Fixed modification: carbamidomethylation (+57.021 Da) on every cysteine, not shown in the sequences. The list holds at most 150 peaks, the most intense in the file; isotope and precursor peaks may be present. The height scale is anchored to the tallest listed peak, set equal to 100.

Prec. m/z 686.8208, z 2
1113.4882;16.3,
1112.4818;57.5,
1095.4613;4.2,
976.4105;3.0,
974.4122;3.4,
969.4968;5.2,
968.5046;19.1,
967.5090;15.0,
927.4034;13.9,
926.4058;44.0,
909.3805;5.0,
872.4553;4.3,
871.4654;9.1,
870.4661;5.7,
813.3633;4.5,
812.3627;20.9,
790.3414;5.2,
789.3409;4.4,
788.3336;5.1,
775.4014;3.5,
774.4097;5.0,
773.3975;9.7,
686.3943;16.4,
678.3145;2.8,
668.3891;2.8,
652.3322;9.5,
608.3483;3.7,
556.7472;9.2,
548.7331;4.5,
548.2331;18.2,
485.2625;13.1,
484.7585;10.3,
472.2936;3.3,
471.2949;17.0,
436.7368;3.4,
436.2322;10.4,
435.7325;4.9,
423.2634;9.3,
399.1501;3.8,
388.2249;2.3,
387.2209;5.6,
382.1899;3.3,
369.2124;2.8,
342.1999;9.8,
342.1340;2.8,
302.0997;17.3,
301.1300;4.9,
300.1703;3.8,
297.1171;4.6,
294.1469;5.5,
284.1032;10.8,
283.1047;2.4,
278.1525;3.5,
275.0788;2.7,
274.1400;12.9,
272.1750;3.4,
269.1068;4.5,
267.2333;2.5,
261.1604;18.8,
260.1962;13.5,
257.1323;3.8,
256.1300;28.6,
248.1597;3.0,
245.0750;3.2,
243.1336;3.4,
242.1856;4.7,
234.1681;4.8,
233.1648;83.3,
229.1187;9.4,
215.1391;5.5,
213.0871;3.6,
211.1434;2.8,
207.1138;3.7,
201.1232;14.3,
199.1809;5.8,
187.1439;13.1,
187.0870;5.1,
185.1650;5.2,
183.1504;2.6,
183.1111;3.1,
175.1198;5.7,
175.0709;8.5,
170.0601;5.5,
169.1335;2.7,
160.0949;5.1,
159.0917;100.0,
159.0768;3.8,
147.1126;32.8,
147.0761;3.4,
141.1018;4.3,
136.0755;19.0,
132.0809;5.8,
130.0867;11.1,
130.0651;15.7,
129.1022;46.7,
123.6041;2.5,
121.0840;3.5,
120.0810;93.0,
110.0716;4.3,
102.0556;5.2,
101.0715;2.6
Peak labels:
| m/z | ion |
|---|---|
| 120.0810 | imm(F) |
| 121.0840 | imm(F) M+1 |
| 129.1022 | y1-H2O |
| 130.0867 | y1-NH3 |
| 136.0755 | imm(Y) |
| 147.1126 | y1 |
| 159.0917 | imm(W) |
| 160.0949 | imm(W) M+1 |
| 233.1648 | a2 |
| 234.1681 | a2 M+1 |
| 242.1856 | y2-H2O |
| 260.1962 | y2 |
| 261.1604 | b2 |
| 272.1750 | int LW-CO |
| 300.1703 | int LW |
| 301.1300 | int WN |
| 423.2634 | y3 |
| 548.2331 | y8-NH3²⁺ |
| 548.7331 | y8-NH3²⁺ M+1 |
| 556.7472 | y8²⁺ |
| 652.3322 | y5 |
| 678.3145 | precursor-NH3²⁺ |
| 812.3627 | y6 |
| 813.3633 | y6 M+1 |
| 909.3805 | y7-NH3 |
| 926.4058 | y7 |
| 927.4034 | y7 M+1 |
| 1095.4613 | y8-NH3 |
| 1112.4818 | y8 |
| 1113.4882 | y8 M+1 |
Peptide: FLWNCNDYLK
Reliability: confident, 99%
Molecular formula: C64H89N15O17S
Monoisotopic mass: 1371.6282 Da
Intensity explained: 59%
Bond coverage: 7 of 9
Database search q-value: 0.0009
Neutral mass: 1371.627 Da

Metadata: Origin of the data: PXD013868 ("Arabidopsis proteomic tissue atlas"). The specimen is from Arabidopsis thaliana. Atlas of the proteome and phosphoproteome of 30 tissues of Arabidopsis thaliana Col-0, with protein complex profiling by size-exclusion chromatography in leaf, flower and root, and a seed protein chase experiment with cycloheximide or MG132 over 8 to 24 h. Each sample was deeply fractionated offline, so runs are fractions of samples. The sample: strain: Columbia-0; genotype: wild type. Protease for the digest: trypsin. Fragmentation by HCD; spectra measured on Q Exactive HF.